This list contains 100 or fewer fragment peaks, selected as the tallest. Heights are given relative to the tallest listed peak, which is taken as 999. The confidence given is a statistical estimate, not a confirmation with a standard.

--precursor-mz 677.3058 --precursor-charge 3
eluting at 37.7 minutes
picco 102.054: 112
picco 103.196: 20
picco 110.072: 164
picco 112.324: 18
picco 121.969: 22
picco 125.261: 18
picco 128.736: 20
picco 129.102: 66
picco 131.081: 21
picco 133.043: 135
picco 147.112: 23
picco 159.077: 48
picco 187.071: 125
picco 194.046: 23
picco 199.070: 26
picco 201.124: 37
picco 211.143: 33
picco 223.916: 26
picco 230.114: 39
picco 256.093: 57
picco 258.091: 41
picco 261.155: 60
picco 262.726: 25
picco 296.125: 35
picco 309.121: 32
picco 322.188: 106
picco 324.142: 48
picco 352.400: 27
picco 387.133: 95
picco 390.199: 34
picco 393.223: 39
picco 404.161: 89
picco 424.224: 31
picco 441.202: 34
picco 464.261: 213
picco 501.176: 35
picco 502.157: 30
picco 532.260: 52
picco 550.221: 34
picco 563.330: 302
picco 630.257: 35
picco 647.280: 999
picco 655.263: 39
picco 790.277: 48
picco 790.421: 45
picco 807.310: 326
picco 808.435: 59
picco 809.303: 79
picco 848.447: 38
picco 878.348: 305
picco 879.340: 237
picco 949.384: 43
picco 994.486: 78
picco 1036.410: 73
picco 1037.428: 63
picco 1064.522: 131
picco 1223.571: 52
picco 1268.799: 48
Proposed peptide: AIHAAVTGSGESAAC[Carbamidomethyl]PC[Carbamidomethyl]ENK
Probability: 99%
Mods: carbamidomethylation on C15 and carbamidomethylation on C17
Formula: C81H132N26O31S2
Calculated mass: 2028.8993 Da
Mass error: -1.8 ppm
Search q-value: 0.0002
Protein match: Aspartate aminotransferase, cytoplasmic (Got1, Q8IHB4)
Residues: 428-447
Species: Drosophila melanogaster
Observed mass: 2028.896 Da
Residues the ladder does not order: A1-H3, T7-G8, G10-E11
Fragment matches:
102.054,imm E
110.072,imm H
129.102,y1-H2O+
131.081,y2++
133.043,imm C(cam)
147.112,y1+
159.077,int. TG
187.071,int. GE
201.124,int. VT
230.114,int. SAA
258.091,int. C[Carbamidomethyl]P
261.155,y2+
322.188,b3+
324.142,y5++
387.133,int. PC[Carbamidomethyl]E
390.199,y3+
393.223,b4+
404.161,y6++
424.224,b10-H2O++
464.261,b5+
501.176,int. PC[Carbamidomethyl]EN
532.260,b12-H2O++
550.221,y4+
563.330,b6+
630.257,y5-NH3+
647.280,y5+
655.263,y12++
790.277,y6-NH3+
790.421,b9-H2O+
807.310,y6+
808.435,b9+
878.348,y7+
949.384,y8+
994.486,b11+
1036.410,y9+

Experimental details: This one is from Drosophila melanogaster. Sample conditions: strain: w1118; material: sperm from seminal vesicles; time: 7 days old; medium: cornmeal medium. Proteolysis: trypsin. MS used: Q Exactive.